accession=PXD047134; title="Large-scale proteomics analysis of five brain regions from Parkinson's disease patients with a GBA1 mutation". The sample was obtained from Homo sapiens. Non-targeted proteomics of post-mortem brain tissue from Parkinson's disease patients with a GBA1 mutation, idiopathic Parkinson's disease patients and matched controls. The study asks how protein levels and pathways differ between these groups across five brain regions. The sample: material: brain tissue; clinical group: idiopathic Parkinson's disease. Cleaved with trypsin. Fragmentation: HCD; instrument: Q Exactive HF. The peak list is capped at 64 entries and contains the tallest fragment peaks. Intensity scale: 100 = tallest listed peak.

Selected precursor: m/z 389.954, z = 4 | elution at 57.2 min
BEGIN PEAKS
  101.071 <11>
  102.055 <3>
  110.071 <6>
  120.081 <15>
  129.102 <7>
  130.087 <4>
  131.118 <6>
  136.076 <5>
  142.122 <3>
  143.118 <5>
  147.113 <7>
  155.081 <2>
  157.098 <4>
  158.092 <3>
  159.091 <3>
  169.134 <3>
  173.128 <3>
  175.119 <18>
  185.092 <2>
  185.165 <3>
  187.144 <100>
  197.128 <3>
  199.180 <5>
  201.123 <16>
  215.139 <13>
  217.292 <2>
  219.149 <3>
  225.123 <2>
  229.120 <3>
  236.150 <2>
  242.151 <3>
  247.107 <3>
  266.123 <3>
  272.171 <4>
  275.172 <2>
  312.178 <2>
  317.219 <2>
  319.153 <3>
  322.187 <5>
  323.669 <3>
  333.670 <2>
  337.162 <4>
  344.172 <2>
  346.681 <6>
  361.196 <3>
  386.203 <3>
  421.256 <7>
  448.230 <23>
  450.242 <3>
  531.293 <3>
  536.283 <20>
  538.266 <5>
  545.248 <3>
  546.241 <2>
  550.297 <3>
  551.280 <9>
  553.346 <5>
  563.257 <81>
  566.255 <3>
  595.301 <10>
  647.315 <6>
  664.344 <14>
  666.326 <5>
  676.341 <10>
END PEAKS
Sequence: HQALQAEIAGHEPR - probable, 90%
Mods: none | Chemical formula: C66H105N23O21 | Theoretical neutral mass: 1555.7855 Da | Protein: Spectrin alpha chain, non-erythrocytic 1 (SPTAN1, Q13813) | Location: 826-839 | Species: Homo sapiens | Neutral mass: 1555.787 Da | Stretches of unproven order: H1-Q2, Q5-I8
Labelled peaks: 101.07 [immonium Q]; 102.06 [immonium E]; 110.07 [immonium H]; 158.09 [y(1)-NH3]; 175.12 [y(1)]; 266.12 [b(2)]; 272.17 [y(2)]; 319.15 [b(3)-H2O]; 333.67 [y(6)++]; 337.16 [b(3)]; 386.20 [b(11)+++]; 450.24 [b(4)]; 538.27 [y(4)]; 595.30 [y(5)]; 666.33 [y(6)]